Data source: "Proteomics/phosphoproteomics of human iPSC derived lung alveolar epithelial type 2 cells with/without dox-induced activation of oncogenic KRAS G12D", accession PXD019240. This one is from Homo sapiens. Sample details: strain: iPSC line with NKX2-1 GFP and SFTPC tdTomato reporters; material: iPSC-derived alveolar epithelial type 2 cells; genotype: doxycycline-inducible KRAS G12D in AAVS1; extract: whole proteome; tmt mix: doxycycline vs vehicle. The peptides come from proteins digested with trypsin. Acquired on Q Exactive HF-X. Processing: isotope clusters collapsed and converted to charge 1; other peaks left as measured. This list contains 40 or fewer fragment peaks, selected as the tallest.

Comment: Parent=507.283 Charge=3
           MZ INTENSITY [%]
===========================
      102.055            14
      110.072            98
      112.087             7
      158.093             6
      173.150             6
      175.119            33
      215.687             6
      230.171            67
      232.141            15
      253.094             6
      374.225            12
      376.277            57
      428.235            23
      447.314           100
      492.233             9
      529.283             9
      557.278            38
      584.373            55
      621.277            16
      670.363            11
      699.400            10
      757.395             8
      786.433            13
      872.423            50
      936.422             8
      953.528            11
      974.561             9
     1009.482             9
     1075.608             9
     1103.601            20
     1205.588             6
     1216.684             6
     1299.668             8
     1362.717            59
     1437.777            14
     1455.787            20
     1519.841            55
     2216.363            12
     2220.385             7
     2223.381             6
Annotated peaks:
y1 +R: 175.12
b4: 974.56
b6 +LE: 1216.68
y1-17: 158.09
p: 1519.84
imm. E: 102.06
imm. R-17: 112.09
whole tag: 230.17
Match: [TMT6plex]-EK[TMT6plex]EELEER (confidence 0.75)